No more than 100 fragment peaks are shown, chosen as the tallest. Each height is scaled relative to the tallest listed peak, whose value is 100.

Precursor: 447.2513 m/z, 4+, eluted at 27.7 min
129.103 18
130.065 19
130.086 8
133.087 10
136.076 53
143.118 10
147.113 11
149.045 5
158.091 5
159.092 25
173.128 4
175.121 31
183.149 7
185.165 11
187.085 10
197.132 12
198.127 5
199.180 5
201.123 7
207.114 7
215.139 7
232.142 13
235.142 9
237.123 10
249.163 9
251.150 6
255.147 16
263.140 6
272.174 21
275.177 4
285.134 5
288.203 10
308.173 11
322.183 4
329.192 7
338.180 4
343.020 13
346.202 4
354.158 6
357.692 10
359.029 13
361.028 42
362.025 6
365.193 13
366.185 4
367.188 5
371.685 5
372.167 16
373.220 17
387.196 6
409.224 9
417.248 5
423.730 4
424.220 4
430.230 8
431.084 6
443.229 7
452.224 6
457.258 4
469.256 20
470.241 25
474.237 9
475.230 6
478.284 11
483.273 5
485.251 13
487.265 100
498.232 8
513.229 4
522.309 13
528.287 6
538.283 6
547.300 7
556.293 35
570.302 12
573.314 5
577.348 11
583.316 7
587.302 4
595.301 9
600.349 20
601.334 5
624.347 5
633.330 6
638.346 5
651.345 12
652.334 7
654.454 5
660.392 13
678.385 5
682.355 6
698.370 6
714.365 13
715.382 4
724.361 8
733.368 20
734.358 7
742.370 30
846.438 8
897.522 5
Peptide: [+57.0215]-LHGLVTYVIYSHAQK
How sure: 0.45
Next best: LH[+57.0215]GLVTYVIYSHAQK - 0.30
Too few site-determining ions to place the modification firmly.
What each peak is for the leading candidate: 147.113 y1, 346.202 y3, 483.273 y4, 570.302 y5, 733.368 y6, 367.188 y6++, 846.438 y7, 423.730 y7++, 308.173 b2, 365.193 b3, 478.284 b4, 577.348 b5, 678.385 b6, 547.300 b14+++, 129.103 y1-H2O, 130.086 y1-NH3, 660.392 b6-H2O, 143.118 a1, 136.076 Y immonium

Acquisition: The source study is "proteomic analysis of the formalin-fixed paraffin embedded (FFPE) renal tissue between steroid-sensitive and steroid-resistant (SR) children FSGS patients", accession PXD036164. Sample origin: Homo sapiens. Experimental condition: material: kidney biopsy, formalin-fixed paraffin-embedded; clinical group: focal segmental glomerulosclerosis (children). Cleaved with trypsin. Fragmentation was carried out by HCD, with Q Exactive HF as the instrument.